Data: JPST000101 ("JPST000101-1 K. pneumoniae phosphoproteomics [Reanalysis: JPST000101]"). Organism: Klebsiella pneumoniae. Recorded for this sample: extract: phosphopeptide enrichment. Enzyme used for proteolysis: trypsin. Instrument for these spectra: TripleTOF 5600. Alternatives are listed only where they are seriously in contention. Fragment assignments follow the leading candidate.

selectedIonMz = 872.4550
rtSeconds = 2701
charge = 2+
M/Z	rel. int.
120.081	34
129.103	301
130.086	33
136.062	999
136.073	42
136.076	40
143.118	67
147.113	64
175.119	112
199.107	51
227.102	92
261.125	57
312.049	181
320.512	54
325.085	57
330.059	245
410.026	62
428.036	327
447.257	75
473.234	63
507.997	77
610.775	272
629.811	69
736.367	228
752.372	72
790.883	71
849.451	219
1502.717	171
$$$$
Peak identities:
y1 +R	175.12
y6	736.37
y7 +L	849.45
y13	1502.72
y11-H2O(2+)	629.81
Suggested sequence: KIPEQNNALSMELTR
Assignment confidence: 90%
Close rivals: nothing close
Chemical formula: C73H126N22O25S | Calculated mass: 1742.8985 Da | Precursor error: -1.8 ppm | Bonds covered: 4 of 14 | Residues the ladder does not order: K1-I2, P3-A8, S10-T14